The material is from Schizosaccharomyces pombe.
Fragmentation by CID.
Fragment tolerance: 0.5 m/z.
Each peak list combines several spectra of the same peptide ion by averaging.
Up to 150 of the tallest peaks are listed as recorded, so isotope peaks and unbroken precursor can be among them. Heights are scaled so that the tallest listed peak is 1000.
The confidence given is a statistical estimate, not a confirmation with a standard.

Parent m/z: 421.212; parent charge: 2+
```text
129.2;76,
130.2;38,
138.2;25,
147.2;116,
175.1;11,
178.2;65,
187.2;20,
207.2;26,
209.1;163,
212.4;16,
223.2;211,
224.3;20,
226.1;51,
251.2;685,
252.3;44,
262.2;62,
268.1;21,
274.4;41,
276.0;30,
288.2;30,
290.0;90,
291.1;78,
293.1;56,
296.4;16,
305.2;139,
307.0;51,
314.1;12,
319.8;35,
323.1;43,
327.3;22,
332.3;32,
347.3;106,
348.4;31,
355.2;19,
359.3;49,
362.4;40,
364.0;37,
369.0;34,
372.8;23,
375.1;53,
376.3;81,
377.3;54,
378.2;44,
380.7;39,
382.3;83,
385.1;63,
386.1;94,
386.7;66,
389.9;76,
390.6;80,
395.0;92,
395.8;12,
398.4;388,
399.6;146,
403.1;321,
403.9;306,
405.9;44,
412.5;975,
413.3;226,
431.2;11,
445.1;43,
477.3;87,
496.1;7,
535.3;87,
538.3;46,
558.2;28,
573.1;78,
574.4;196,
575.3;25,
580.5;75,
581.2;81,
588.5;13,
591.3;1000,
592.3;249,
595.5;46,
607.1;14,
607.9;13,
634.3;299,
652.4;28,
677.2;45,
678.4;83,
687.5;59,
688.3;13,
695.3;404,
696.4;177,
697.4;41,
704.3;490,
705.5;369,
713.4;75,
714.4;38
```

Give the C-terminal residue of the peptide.
Lysine, written K.

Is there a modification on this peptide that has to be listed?
Negative.

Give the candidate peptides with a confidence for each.
1) HLNTNDK (confidence 99%)

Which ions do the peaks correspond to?
y1 at 147.2, a2 at 223.2, b2 at 251.2, y2 at 262.2, b3-H2O at 347.3, y3 at 376.3, precursor-H2O(2+) at 412.5, y4 at 477.3, y5 at 591.3, y5 iso1 at 592.3, b6-NH3 at 678.4, b6 at 695.3, b6 iso1 at 696.4, y6 at 704.3

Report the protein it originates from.
Pyridoxamine 5'-phosphate oxidase C1952.08c homolog (SPAC1952.08c, Q9UUK0), residues 140 to 146.